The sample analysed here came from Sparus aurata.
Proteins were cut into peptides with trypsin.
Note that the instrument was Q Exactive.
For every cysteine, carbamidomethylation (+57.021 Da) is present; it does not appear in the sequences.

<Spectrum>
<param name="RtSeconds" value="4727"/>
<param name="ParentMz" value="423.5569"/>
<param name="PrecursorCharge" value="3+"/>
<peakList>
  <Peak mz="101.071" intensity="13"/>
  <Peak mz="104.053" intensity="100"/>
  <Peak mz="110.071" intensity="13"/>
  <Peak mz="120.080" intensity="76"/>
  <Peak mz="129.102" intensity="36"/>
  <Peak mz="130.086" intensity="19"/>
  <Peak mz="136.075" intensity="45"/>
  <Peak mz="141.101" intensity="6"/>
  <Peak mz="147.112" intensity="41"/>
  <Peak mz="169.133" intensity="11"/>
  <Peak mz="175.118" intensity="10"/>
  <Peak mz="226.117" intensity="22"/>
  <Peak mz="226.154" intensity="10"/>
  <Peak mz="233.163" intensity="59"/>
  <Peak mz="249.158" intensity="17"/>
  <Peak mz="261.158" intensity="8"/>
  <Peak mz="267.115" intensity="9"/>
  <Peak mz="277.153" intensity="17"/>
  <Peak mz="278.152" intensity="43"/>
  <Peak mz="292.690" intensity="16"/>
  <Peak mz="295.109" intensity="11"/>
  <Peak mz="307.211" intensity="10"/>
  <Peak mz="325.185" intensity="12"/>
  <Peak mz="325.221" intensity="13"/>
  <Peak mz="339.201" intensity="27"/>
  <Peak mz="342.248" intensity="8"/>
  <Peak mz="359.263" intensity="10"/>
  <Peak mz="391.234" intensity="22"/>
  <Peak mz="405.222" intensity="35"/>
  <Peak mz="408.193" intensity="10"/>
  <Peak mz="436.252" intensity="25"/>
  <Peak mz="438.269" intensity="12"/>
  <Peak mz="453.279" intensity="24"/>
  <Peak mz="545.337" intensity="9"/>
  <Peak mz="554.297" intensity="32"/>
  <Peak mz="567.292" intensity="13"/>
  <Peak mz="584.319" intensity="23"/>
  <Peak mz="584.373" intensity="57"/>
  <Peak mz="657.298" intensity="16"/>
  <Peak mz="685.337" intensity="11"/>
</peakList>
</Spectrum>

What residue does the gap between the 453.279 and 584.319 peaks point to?
They sit 131.040 apart, and that matches methionine (M) (residue mass 131.040).

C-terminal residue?
Lysine, K.

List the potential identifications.
  KPVQMMYLMK	very strong, 99%

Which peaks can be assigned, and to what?
mz,ion
101.071,imm(Q)
104.053,imm(M)
129.102,y1-H2O
130.086,y1-NH3
136.075,imm(Y)
147.112,y1
226.154,b2
249.158,int. YL-CO
267.115,int. MY-CO
277.153,int. YL
278.152,y2
295.109,int. MY
307.211,b3-H2O
325.185,int. PVQ
325.221,b3
391.234,y3
408.193,int. MYL
436.252,b4-NH3
453.279,b4
554.297,y4
567.292,b5-NH3
584.319,b5
685.337,y5

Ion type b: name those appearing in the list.
b2, b3, b4 and b5.

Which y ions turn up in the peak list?
y1, y2, y3, y4 and y5.

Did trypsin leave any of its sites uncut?
Count: 0.